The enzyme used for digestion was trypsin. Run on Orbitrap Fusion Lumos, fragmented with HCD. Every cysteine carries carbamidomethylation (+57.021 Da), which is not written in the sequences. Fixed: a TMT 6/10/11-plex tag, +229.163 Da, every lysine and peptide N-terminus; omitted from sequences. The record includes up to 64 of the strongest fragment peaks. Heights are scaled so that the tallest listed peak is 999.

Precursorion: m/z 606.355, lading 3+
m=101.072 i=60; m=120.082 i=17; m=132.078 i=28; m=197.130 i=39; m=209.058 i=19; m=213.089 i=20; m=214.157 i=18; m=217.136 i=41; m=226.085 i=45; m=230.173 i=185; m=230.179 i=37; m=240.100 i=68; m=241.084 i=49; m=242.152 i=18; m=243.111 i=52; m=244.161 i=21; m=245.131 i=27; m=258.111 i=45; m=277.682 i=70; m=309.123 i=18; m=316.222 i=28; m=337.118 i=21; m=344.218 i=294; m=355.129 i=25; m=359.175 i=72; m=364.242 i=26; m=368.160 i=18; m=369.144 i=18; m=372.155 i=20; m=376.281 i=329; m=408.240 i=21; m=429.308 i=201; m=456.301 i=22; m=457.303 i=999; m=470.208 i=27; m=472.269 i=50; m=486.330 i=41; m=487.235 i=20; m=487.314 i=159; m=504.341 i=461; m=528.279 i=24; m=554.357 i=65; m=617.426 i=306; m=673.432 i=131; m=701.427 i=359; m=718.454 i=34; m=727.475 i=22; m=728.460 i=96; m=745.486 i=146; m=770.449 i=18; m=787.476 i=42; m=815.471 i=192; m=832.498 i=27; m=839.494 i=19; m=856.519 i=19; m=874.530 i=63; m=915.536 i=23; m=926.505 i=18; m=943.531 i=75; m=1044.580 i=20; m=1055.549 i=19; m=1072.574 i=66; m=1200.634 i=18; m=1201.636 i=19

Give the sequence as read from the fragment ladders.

From precursor m/z 606.355 and charge 3+, the neutral mass comes to 1816.043 Da.

y series, read from the C-terminus, beginning at water plus a proton (19.018):
y1 376.281: +357.263 = K(+229.16)
y2 504.341: +128.060 = Q
y3 617.426: +113.085 = L/I
y4 745.486: +128.060 = Q
y5 874.530: +129.044 = E
Taking the last y ion from MH+ leaves 942.52 = unidentified residues

b series read N-terminus first; origin at a proton (1.007):
b1 344.218: +343.211 = N with the terminal +229.16
b2 457.303: +113.085 = L/I
b3 554.357: +97.054 = P
b4 701.427: +147.070 = F
b5 815.471: +114.044 = N
b6 943.531: +128.060 = Q
b7 1072.574: +129.043 = E
b8 1200.634: +128.060 = Q
Beyond the last b ion, up to the whole peptide (MH+, less water): 598.41 = unidentified residues

Record: peptide NLPFNQEQLQK, matched; mass 1816.025 Da, calculated. Note that the steps do not separate L from I.

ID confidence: 0.99
Fragment ions: b2 (457.303) | y2 (504.341) | b4 (701.427) | y1 (376.281) | y3 (617.426) | b1 (344.218) | a2 (429.308) | b5 (815.471) | whole tag (230.173) | y2-NH3 (487.314) | y4 (745.486) | a4 (673.432) | y4-NH3 (728.460) | b6 (943.531) | internal PFN (359.175) | internal QE-H2O (240.100) | b7 (1072.574) | b3 (554.357) | y5 (874.530) | imm(Q) (101.072) | internal NQ (243.111) | internal QE (258.111) | a5 (787.476) | y2-H2O (486.330) | internal PF-CO (217.136) | a1 (316.222) | internal PF (245.131) | a6 (915.536) | y4-H2O (727.475) | y2-NH3++ (244.161) | internal NQE (372.155) | internal PFNQ (487.235) | a7 (1044.580) | b7-NH3 (1055.549) | y5-H2O (856.519) | b8 13C (1201.636) | internal QL (242.152) | internal QL-CO (214.157) | b8 (1200.634) | b6-NH3 (926.505) | imm(F) (120.082)